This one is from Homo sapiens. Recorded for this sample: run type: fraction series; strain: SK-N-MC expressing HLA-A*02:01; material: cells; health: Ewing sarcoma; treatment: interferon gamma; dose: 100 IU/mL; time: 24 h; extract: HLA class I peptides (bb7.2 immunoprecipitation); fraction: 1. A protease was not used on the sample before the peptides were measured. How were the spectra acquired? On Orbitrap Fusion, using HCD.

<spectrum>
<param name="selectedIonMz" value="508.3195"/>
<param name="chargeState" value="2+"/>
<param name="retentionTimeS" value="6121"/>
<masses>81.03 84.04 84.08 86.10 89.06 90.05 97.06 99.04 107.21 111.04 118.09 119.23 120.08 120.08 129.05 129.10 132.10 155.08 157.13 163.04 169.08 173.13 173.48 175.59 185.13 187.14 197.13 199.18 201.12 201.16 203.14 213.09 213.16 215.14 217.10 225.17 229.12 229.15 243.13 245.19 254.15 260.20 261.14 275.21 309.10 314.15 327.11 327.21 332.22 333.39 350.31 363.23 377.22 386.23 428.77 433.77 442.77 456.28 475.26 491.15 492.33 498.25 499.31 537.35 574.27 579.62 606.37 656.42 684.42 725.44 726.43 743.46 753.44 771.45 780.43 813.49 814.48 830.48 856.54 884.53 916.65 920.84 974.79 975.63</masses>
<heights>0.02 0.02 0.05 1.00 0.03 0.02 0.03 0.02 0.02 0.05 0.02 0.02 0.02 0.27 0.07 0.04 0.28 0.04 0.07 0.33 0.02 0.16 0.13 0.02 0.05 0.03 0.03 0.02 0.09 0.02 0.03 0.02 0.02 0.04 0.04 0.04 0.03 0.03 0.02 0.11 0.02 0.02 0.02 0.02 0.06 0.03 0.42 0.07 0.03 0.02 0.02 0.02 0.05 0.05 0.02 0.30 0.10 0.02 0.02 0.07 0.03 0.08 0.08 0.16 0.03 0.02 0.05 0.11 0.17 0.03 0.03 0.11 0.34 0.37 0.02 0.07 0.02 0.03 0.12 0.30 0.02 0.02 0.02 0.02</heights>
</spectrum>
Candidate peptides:
#1 RLGPLFSLL [95%]
Mods: none
Calculated mass: 1014.6226 Da
Share of listed intensity explained: 62%
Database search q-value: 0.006
Source protein: 26S proteasome non-ATPase regulatory subunit 5 (PSMD5, Q16401)
Position in protein: 45-53
Species: Homo sapiens
Observed mass: 1014.624 Da
Annotation: {"86.10": "imm(L/I)", "120.08": "imm(F)", "132.10": "y1", "155.08": "int GP", "173.13": "int SL-CO", "201.12": "int SL", "245.19": "y2", "327.21": "b3", "332.22": "y3", "377.22": "b7-H2O^2+", "386.23": "b7^2+", "433.77": "b8-H2O^2+", "442.77": "b8^2+", "499.31": "p-H2O^2+", "537.35": "b5", "656.42": "a6", "684.42": "b6", "743.46": "a7", "753.44": "b7-H2O", "771.45": "b7", "856.54": "a8", "884.53": "b8"}